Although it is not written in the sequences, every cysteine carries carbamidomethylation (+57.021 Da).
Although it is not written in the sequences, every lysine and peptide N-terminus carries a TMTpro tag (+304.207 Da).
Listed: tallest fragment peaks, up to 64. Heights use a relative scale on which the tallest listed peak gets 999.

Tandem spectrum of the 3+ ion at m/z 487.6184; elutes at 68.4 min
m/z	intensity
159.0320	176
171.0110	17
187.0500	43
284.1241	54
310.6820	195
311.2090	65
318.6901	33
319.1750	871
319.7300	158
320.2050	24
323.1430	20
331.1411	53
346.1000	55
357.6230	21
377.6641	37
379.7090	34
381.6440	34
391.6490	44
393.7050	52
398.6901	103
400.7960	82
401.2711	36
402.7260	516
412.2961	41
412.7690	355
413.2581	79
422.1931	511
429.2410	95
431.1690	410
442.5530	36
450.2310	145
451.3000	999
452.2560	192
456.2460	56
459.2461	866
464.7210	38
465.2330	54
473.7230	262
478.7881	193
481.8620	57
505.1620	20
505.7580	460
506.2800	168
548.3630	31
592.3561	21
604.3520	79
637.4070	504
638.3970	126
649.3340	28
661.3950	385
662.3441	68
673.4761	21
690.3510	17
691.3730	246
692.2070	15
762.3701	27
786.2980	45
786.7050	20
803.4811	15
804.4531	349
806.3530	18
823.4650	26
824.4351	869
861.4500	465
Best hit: AVEGYWK (0.98)
Formula: C57[13C]14H107N11[15N]4O17; Monoisotopic mass: 1459.8320 Da; Protein: 5-methyltetrahydropteroyltriglutamate--homocysteine methyltransferase (metE, A0ABY3WUU0); Protein positions: 29-35; Stretches of unproven order: A1-E3
Fragment ions: y1 (451.3000) | b5 (824.4351) | y2 (637.4070) | b4 (661.3950) | y2-17(2+) (310.6820) | y4(2+) (429.2410) | b3 (604.3520)

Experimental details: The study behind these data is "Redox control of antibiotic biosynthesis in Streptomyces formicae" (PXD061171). Source species: Streptomyces formicae. Sample conditions: material: whole-cell biomass; medium: SFM agar; time: 5 days growth. Cleavage enzyme: trypsin. Spectra from Orbitrap Eclipse, fragmentation method CID.